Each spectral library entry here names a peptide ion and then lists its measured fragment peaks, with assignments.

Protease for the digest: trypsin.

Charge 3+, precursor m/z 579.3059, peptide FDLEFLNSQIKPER
120.081 100 Imm-F
129.102 8
130.086 2
136.076 6
147.113 4
171.113 1
173.129 1
175.119 8 y1
191.118 4
201.123 8 internal DL-28
202.083 1 internal NS
204.134 3
207.113 2
215.139 7 internal LE-28
216.098 1 internal SQ
217.098 11
228.134 2 internal LN
229.118 5 internal DL
231.113 2
233.165 22 internal FL-28
234.145 1
235.108 16 a2
243.134 10 internal LE
249.123 6 internal EF-28
261.160 8 internal FL
263.102 19 b2
277.118 5 internal EF
286.142 1
303.176 4
315.166 1 internal LNS
330.142 1 internal NSQ
330.180 3
358.162 3 internal DLE
372.190 1 internal LEF-18
376.187 5 b3
384.188 1 y3-17
390.202 4 internal LEF
401.214 26 y3
402.235 10
416.261 3
443.225 1 internal LNSQ
459.223 3
503.291 8 internal LEFL
529.309 12 y4
573.270 2
574.284 1
642.393 9 y5
650.363 6
753.386 2
770.447 4 y6
841.444 4
857.483 10 y7
860.376 1
885.430 7
942.486 2
954.505 2 y8-17
971.529 16 y8
973.510 2
984.508 5
1067.605 1
1084.611 5 y9
1232.678 1
1261.594 2
Probability: 0.99

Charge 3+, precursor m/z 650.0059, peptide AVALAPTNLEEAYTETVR
136.066 3
136.076 56 Imm-Y
141.102 9
147.113 5
155.118 11
157.134 9
169.097 12
173.129 10
175.119 21 y1
183.113 4
185.129 12
193.097 5
200.140 100
201.123 10
215.139 8
228.135 48
238.118 14
240.134 3
241.081 4
243.134 10
256.129 9
257.161 3 y2-17
259.093 10
274.187 5 y2
299.140 4
299.172 66
325.188 3
326.128 12
351.201 7
375.235 20 y3
383.229 5 internal LAPT
412.256 59
438.271 3
440.256 3
466.264 7
483.293 59
498.257 11
504.278 17 y4
568.260 3
605.326 49 y5
627.299 10
681.342 4
698.336 5
720.406 9 b8-18
724.374 4
729.391 9
738.412 3 b8
750.375 3 y6-18
751.371 4
752.390 9
768.390 71 y6
839.426 52 y7
841.447 8
853.419 3
882.464 3
950.455 5 y8-18
968.468 47 y8
1079.510 5 y9-18
1092.608 4
1097.510 36 y9
1120.579 4
1297.644 7
1299.637 3
1368.652 4
Probability: 0.99

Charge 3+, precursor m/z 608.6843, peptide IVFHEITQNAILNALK
129.102 22 y1-18
130.086 11 y1-17
141.066 4
147.113 18 y1
157.134 6 internal AI-28
158.092 24 internal NA-28
185.128 4 internal AI
185.165 60 a2
186.087 20 internal NA
213.159 32 b2
228.134 21 internal LN
230.114 10 internal TQ
243.109 6 internal QN
254.149 4
257.140 5 internal FH-28
260.196 15 y2
261.155 4
267.109 11 internal HE
268.109 4 internal HE isotope
285.134 25 internal FH
297.118 3
299.171 60 internal NAI
327.132 4
331.232 23 y3
341.218 12 internal ILN
365.183 4
367.234 10
380.193 3 internal HEI
384.203 4 internal VFH
384.260 11
399.166 4
412.256 23 internal NAIL
414.177 26 internal FHE
428.250 4 y4-17
445.277 33 y4
460.250 12
469.293 6 a4
497.288 9 b4
513.248 10 internal VFHE
527.262 13 internal FHEI
558.361 100 y5
597.334 4
598.333 5 a5
610.298 13
626.331 55 b5
628.324 4
671.446 77 y6
687.383 5
709.368 6
738.365 4
739.416 52 b6
742.482 31 y7
752.468 3
822.454 32 b7-18
837.426 4
839.514 5
840.465 18 b7
856.529 25 y8
941.455 11
950.510 13 b8-18
968.514 19 b8
1082.557 6 b9
1153.599 14 b10
1158.606 4
Probability: 0.99